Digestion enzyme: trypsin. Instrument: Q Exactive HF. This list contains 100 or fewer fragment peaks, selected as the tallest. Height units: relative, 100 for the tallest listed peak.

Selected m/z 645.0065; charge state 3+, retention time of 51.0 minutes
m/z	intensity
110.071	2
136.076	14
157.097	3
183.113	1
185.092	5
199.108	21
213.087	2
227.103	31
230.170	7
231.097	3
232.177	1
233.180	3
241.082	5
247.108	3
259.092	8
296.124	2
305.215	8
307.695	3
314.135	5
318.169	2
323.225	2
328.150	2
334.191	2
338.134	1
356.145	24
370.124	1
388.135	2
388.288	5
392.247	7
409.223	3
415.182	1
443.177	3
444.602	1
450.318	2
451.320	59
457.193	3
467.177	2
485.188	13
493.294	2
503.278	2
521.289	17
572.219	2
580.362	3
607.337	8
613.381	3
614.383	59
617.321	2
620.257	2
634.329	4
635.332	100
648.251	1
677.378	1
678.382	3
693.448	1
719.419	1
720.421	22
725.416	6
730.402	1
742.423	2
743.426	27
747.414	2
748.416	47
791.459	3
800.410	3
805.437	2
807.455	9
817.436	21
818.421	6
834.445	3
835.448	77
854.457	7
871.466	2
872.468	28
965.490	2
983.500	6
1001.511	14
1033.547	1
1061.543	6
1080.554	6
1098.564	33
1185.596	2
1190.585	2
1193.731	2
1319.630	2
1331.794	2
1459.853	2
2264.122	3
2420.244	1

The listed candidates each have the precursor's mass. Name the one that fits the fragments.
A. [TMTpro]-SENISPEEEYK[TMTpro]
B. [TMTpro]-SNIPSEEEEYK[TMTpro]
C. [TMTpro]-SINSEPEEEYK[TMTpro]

Final answer: A, [TMTpro]-SENISPEEEYK[TMTpro]. Ion matches (b and y): 16 for A, 10 for B and 12 for C.

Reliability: 0.99
Ions assigned:
- 136.076: imm(Y)
- 157.097: SP-CO internal
- 185.092: SP internal
- 199.108: PE-CO internal
- 227.103: PE internal
- 231.097: EE-CO internal
- 241.082: EE-H2O internal
- 259.092: EE internal
- 296.124: SPE-H2O internal
- 305.215: tag ion
- 307.695: y2++
- 314.135: SPE internal
- 338.134: PEE-H2O internal
- 356.145: PEE internal
- 370.124: EEE-H2O internal
- 388.135: EEE internal
- 392.247: b1
- 443.177: SPEE internal
- 451.320: y1
- 485.188: PEEE internal
- 493.294: a2
- 503.278: b2-H2O
- 521.289: b2
- 607.337: a3
- 614.383: y2
- 617.321: b3-H2O
- 635.332: b3
- 648.251: PEEEY internal
- 720.421: a4
- 725.416: y3-H2O
- 730.402: b4-H2O
- 743.426: y3
- 748.416: b4
- 807.455: a5
- 817.436: b5-H2O
- 818.421: b5-NH3
- 835.448: b5
- 854.457: y4-H2O
- 872.468: y4
- 983.500: y5-H2O
- 1001.511: y5
- 1033.547: a7
- 1061.543: b7
- 1080.554: y6-H2O
- 1098.564: y6
- 1185.596: y7
- 1190.585: b8
- 1319.630: b9